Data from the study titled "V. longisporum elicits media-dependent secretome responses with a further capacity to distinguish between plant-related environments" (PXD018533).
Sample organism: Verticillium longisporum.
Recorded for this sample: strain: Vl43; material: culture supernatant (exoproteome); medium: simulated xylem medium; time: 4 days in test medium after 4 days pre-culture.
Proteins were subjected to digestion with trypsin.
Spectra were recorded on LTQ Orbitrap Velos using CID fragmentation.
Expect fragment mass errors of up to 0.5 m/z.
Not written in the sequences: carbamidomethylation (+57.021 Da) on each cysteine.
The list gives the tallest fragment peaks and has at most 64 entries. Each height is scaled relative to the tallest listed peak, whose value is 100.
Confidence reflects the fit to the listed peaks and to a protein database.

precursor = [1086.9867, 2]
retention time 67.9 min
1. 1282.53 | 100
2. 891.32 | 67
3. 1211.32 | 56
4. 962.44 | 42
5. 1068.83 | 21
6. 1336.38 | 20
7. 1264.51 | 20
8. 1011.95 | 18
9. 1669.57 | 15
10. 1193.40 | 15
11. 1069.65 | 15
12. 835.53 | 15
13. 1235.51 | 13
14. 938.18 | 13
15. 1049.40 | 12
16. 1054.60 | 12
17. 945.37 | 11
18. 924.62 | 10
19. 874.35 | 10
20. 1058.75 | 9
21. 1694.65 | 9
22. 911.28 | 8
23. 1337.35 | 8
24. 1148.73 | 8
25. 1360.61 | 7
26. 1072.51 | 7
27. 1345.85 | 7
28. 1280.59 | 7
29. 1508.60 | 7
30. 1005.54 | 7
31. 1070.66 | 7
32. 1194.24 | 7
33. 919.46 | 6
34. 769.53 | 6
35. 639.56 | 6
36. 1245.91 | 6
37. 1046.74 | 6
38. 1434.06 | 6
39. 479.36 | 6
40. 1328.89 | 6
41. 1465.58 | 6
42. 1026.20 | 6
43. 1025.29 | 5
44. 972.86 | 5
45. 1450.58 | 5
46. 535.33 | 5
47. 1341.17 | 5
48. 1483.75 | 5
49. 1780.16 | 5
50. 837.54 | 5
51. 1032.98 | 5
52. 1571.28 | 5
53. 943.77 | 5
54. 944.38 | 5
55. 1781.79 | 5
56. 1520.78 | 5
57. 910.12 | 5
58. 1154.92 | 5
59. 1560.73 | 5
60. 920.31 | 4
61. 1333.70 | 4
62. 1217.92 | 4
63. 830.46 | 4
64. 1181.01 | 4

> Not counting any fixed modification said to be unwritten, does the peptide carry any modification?
No, none.

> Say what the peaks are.
479.36 (y5), 874.35 (y8-NH3), 891.32 (y8), 938.18 (b7), 944.38 (y9-H2O), 945.37 (y9-NH3), 962.44 (y9), 1025.29 (b8), 1193.40 (b9-H2O), 1194.24 (b9-H2O 13C), 1211.32 (b9), 1235.51 (y11), 1264.51 (b10-H2O), 1282.53 (b10), 1336.38 (y12), 1337.35 (y12 13C), 1465.58 (y13-H2O), 1483.75 (y13), 1508.60 (b12), 1669.57 (y14), 1694.65 (b13), 1781.79 (b14)

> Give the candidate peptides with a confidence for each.
  EQFVWFTSWAPEWSATSN [99%]

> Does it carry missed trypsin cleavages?
No.

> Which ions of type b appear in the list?
b7, b8, b9, b10, b12, b13 and b14.

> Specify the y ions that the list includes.
y5, y8, y9, y11, y12, y13 and y14.

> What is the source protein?
Extracellular serine-rich protein (BN1708_003837, A0A0G4LRH9), residues 369 to 386; it is shared, with other genes numbering 4.